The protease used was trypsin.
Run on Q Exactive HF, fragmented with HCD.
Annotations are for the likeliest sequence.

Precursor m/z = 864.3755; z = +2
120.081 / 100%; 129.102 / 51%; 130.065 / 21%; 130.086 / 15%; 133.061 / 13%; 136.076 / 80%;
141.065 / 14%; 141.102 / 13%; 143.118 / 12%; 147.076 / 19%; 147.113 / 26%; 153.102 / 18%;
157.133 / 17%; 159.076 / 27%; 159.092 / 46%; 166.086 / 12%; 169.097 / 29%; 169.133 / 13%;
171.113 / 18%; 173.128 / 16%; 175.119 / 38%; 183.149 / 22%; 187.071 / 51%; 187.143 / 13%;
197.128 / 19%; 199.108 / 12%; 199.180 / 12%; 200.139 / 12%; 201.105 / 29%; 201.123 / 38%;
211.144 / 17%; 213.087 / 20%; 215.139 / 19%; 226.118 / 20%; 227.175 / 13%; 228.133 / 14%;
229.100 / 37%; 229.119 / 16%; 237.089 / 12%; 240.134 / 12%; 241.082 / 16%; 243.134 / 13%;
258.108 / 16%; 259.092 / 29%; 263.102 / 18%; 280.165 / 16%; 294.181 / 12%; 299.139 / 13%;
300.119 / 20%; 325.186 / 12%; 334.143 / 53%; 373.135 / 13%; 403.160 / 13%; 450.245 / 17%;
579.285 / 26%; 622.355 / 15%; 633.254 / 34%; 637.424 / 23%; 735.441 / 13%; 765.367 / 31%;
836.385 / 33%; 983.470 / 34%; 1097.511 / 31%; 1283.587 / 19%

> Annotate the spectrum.
m/z 175.119: y1 +R
m/z 450.245: y3 +QF
m/z 579.285: y4 +E
m/z 765.367: y5 +W
m/z 983.470: y7 +FA
m/z 1097.511: y8 +N
m/z 1283.587: y9 +W
m/z 187.071: b2 +GE
m/z 159.076: a2
m/z 120.081: imm F
m/z 159.092: imm W

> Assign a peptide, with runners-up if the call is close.
GEEEWNFAWEQFR
Confidence: confident

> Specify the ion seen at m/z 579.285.
The ion y4 gives the peak at m/z 579.285; it corresponds to the last 4 residues (EQFR), charge 1+.

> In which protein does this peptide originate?
Aminopeptidase N (Anpep, P97449), residues 804 to 816.

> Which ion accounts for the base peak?
You are looking at imm F at m/z 120.081, which corresponds to the immonium ion of phenylalanine.